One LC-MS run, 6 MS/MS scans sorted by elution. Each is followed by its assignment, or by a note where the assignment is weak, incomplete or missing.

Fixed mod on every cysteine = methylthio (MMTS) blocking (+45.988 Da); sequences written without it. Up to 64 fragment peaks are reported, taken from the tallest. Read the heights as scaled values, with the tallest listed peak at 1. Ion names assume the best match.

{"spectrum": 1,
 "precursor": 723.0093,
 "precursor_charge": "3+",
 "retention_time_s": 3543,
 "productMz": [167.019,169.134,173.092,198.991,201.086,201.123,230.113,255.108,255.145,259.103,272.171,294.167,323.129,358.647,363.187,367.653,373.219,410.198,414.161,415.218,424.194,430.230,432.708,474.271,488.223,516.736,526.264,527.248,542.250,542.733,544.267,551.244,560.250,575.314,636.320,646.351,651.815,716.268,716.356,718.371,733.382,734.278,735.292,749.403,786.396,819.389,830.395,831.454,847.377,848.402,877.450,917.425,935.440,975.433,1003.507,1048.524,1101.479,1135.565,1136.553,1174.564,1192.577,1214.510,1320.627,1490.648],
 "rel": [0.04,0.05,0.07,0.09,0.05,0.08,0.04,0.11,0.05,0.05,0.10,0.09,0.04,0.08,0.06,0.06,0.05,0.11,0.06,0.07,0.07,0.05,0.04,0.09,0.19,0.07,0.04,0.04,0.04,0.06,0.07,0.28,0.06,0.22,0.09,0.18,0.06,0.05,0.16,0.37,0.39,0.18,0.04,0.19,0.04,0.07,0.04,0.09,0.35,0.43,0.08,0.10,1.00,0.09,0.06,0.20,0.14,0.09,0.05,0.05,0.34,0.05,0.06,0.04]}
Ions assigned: 173.09 = TA internal | 201.12 = SI internal | 255.15 = y2-NH3 | 272.17 = y2 | 294.17 = b2 | 323.13 = b5-H2O²⁺ | 358.65 = b6-H2O²⁺ | 363.19 = b3-H3PO4 | 367.65 = b6²⁺ | 373.22 = y3 | 424.19 = b7²⁺ | 474.27 = y4 | 488.22 = b8²⁺ | 516.74 = b9²⁺ | 551.24 = b10-H2O²⁺ | 560.25 = b10²⁺ | 575.31 = y5 | 636.32 = b6-H3PO4 | 646.35 = y6 | 651.82 = y13-H2O²⁺ | 716.36 = y7-NH3 | 733.38 = y7 | 749.40 = b7-H3PO4 | 819.39 = a7 | 830.40 = y8-H2O | 847.38 = b7 | 848.40 = y8 | 917.43 = y9-H2O | 935.44 = y9 | 975.43 = b8 | 1048.52 = y10 | 1101.48 = b10-H2O | 1135.57 = y11 | 1174.56 = y12-H2O | 1192.58 = y12 | 1320.63 = y13
Proposed sequence: RHS[+79.9663]TTAIQGSISDSATTTPR
Probability correct: 85%
Competing matches: RHST[+79.9663]TAIQGSISDSATTTPR [5%]; RHSTT[+79.9663]AIQGSISDSATTTPR [5%]
These differ only in where the modification sits.
Calculated mass: 2166.0066 Da
Precursor error: -0.3 ppm
Share of listed intensity explained: 73%
Organism: Saccharomyces cerevisiae

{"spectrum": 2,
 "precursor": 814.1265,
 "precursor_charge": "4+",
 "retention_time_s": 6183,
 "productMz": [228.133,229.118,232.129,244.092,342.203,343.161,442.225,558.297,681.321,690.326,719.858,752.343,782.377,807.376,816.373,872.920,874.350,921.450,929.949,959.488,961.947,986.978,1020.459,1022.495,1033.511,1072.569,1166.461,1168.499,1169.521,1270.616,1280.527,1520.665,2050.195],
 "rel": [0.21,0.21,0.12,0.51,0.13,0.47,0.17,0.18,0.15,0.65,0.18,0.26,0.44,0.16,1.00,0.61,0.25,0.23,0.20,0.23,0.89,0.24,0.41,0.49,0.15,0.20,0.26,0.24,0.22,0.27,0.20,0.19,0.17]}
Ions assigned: 244.09 = y2-NH3 | 342.20 = IVE internal | 752.34 = b14²⁺ | 807.38 = b15-H2O²⁺ | 816.37 = b15²⁺ | 872.92 = b16²⁺ | 874.35 = y7 | 986.98 = b18²⁺ | 1166.46 = y9
Proposed sequence: IREDKGVEDATSSDQIVELYENQSHM[+15.9949]QN as its M+2 isotope
Probability correct: 60%

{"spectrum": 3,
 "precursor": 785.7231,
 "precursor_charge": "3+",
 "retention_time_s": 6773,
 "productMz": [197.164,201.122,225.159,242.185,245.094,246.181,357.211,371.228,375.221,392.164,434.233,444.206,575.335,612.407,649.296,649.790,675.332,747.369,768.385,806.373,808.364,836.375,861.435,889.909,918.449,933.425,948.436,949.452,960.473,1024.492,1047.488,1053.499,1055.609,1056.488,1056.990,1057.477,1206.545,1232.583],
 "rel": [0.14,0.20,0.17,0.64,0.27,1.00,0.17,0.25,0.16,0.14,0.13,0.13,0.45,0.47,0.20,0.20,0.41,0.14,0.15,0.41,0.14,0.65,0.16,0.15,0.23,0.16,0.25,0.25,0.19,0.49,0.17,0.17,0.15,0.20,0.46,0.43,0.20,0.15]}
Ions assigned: 201.12 = SL internal | 225.16 = b2-NH3 | 242.19 = b2 | 246.18 = y2 | 357.21 = y3-H2O | 371.23 = b3 | 375.22 = y3 | 575.34 = y5 | 889.91 = b14²⁺ | 918.45 = y15²⁺ | 933.43 = b15²⁺ | 948.44 = y8 | 1024.49 = y17-CH4SO²⁺ | 1047.49 = y17-H2O²⁺ | 1056.49 = y17²⁺ | 1056.99 = y17²⁺ M+1 | 1206.55 = y10-H2O
Proposed sequence: LKEM[+15.9949]DVLRQEFEEDSLEVK as its M+2 isotope
Probability correct: 90%
Calculated mass: 2352.1519 Da
Share of listed intensity explained: 51%
Organism: Saccharomyces cerevisiae

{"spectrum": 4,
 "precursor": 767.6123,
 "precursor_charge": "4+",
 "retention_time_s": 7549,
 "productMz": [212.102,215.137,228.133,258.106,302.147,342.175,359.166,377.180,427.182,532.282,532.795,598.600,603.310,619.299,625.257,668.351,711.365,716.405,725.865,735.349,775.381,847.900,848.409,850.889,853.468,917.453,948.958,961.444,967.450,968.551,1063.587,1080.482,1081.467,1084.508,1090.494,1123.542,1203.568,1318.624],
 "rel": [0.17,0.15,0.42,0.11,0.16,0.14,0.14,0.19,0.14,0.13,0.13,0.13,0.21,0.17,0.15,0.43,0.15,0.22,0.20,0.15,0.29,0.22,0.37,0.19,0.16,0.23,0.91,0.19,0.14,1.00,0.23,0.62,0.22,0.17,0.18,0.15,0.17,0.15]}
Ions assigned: 342.18 = AAAQ internal | 427.18 = b8²⁺ | 532.28 = y5 | 603.31 = y6 | 625.26 = b6 | 668.35 = y13²⁺ | 716.41 = y7 | 725.87 = y14²⁺ | 847.90 = y16²⁺ | 848.41 = y16²⁺ M+1 | 853.47 = y8 | 1063.59 = y10 | 1080.48 = b10
Proposed sequence: SDDGIHLDLNYQDEN[+0.9840]GNTPLHLAAAQSR as its M+2 isotope
Probability correct: 90%
Calculated mass: 3064.4122 Da
Share of listed intensity explained: 35%
Organism: Saccharomyces cerevisiae

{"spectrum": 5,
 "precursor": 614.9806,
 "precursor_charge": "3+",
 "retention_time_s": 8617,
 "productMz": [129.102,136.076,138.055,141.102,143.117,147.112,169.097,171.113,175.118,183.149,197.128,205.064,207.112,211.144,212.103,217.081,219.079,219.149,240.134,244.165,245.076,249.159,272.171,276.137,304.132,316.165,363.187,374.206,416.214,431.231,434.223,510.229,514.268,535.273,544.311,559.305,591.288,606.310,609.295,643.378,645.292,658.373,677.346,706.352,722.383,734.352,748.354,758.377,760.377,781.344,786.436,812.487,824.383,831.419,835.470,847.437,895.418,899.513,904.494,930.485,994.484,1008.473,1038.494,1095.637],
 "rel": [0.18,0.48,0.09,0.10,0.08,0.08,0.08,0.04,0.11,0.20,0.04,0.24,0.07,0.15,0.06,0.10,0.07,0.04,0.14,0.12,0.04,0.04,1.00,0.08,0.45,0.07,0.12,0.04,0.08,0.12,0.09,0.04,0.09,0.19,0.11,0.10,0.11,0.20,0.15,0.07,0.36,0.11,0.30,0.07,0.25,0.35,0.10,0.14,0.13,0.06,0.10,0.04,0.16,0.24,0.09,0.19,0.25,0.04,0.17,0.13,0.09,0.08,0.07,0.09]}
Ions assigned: 136.08 = imm(Y) | 175.12 = y1 | 212.10 = b4²⁺ | 272.17 = y2 | 510.23 = b5 | 591.29 = b6-H2O | 609.30 = b6 | 645.29 = y6 | 722.38 = b7 | 758.38 = y7 | 835.47 = b8 | 904.49 = b9-H2O | 1008.47 = y9
Proposed sequence: N[+0.9840]GHLSVLISYLGSNDPR
Probability correct: 95%
Calculated mass: 1841.9272 Da
Precursor error: -3.9 ppm
Share of listed intensity explained: 33%
Organism: Saccharomyces cerevisiae

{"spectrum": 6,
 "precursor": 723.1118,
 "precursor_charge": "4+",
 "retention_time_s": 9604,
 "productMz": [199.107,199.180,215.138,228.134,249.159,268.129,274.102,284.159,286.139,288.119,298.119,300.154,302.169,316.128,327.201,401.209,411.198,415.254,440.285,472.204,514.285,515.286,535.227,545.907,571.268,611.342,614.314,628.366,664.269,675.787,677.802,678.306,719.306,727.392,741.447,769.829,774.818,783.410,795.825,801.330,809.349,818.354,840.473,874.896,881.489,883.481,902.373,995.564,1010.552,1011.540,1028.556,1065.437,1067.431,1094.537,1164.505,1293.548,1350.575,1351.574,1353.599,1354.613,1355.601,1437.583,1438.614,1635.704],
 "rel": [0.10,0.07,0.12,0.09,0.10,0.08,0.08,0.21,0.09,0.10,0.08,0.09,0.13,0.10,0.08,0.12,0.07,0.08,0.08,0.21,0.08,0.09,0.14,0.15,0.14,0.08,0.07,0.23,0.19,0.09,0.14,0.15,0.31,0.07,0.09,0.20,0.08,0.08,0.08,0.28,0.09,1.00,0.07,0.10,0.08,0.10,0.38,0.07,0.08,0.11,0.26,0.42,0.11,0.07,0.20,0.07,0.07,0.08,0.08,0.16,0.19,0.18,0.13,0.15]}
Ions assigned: no assignments
Proposed sequence: unidentified

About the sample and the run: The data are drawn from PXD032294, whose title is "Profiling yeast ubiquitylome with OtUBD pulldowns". The sample was obtained from Saccharomyces cerevisiae. Digested with trypsin. Spectra from Q Exactive.